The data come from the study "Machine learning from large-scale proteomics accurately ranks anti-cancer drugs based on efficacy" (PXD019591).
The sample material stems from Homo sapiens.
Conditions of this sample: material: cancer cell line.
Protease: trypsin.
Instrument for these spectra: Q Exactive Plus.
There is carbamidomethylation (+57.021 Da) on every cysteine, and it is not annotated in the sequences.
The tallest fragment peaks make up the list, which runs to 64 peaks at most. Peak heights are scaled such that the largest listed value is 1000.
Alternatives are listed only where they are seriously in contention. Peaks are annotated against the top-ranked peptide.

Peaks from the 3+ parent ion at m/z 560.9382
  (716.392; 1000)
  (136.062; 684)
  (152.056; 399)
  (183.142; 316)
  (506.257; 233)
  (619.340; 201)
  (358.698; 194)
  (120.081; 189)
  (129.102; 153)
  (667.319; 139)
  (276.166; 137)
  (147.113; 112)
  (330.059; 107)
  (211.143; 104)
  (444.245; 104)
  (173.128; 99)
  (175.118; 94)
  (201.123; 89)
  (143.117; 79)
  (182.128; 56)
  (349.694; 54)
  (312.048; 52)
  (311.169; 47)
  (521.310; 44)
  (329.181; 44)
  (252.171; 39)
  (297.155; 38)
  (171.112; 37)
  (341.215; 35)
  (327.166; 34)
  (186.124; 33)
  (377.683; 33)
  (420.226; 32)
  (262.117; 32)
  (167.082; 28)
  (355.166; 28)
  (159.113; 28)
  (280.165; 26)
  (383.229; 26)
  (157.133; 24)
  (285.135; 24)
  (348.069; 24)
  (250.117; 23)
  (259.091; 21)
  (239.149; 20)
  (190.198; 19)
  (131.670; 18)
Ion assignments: 175.118: y1+, 276.166: y2+, 506.257: y4+, 619.340: y5+, 716.392: y6+, 358.698: y6++, 201.123: b2+, 329.181: b3+, 349.694: y6-H2O++, 311.169: b3-H2O+, 173.128: a2+, 211.143: PI internal
Sequence: LSQMQS[Phospho]PIPLTETR
Estimated confidence: 99%
Alternatives: none close
Mods: phosphorylation on S6
Formula: C68H118N19O26PS
Calculated monoisotopic mass: 1679.7954 Da
Bonds covered: 7 of 13
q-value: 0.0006
Organism: Homo sapiens
Observed mass: 1679.793 Da